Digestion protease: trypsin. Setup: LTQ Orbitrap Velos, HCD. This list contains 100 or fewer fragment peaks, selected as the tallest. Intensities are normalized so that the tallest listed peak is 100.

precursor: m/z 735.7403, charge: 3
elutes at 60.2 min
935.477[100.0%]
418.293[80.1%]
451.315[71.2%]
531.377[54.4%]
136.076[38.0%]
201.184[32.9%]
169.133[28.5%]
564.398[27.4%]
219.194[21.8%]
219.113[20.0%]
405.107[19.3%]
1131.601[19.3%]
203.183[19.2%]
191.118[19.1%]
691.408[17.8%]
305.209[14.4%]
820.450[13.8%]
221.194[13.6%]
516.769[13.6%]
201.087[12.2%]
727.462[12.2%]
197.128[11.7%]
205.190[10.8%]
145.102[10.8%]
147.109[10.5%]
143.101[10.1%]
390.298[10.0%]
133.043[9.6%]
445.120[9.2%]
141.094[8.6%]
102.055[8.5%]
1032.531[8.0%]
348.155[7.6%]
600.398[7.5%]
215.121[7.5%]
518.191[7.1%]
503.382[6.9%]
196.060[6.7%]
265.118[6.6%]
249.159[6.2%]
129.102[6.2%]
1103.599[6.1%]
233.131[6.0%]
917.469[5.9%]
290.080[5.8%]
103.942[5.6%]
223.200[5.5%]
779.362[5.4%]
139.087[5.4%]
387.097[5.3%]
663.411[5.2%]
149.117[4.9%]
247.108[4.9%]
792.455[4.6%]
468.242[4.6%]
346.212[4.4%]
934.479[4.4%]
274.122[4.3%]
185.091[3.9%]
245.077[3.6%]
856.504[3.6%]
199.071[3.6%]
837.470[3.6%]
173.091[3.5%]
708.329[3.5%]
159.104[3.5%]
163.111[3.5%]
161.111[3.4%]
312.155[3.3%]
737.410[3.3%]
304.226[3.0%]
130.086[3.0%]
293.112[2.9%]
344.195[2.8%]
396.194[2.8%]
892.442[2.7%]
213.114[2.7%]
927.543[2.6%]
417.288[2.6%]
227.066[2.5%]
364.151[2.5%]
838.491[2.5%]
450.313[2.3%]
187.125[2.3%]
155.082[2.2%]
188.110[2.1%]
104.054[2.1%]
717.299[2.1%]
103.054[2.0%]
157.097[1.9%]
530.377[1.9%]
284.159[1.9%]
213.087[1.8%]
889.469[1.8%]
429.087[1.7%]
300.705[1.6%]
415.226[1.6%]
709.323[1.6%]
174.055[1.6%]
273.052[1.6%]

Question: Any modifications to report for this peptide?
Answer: Yes, the following: an iTRAQ 8-plex tag on the N-terminus, carbamidomethylation on C3 and an iTRAQ 8-plex tag on K13.

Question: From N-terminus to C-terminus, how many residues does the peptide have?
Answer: Residue count: 13.

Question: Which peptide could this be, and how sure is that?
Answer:
1) [iTRAQ8plex]-LLC[Carbamidomethyl]EDPVFAEYIK[iTRAQ8plex]	firm

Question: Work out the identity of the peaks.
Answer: 102.055 [imm E], 133.043 [imm C(cam)], 136.076 [imm Y], 169.133 [PV-CO internal], 173.091 [AE-CO internal], 185.091 [DP-CO internal], 191.118 [FA-CO internal], 197.128 [PV internal], 201.087 [AE internal], 213.087 [DP internal], 219.113 [FA internal], 227.066 [ED-H2O internal], 245.077 [ED internal], 265.118 [EY-CO internal], 274.122 [LC[Carbamidomethyl] internal], 290.080 [C[Carbamidomethyl]E internal], 293.112 [EY internal], 305.209 [intact tag], 312.155 [DPV internal], 344.195 [PVF internal], 348.155 [FAE internal], 364.151 [AEY internal], 387.097 [C[Carbamidomethyl]ED-H2O internal], 390.298 [a1], 405.107 [C[Carbamidomethyl]ED internal], 415.226 [PVFA internal], 418.293 [b1], 451.315 [y1], 503.382 [a2], 518.191 [LC[Carbamidomethyl]ED internal], 531.377 [b2], 564.398 [y2], 663.411 [a3], 691.408 [b3], 727.462 [y3], 792.455 [a4], 820.450 [b4], 838.491 [y4-H2O], 856.504 [y4], 917.469 [b5-H2O], 927.543 [y5], 935.477 [b5], 1032.531 [b6], 1103.599 [a7], 1131.601 [b7]

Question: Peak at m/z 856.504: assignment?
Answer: Identity of m/z 856.504: y4 - the last 4 residues (EYIK), charge 1+.

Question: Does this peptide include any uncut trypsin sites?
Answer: The peptide contains none.

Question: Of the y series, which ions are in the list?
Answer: y1, y2, y3, y4 and y5.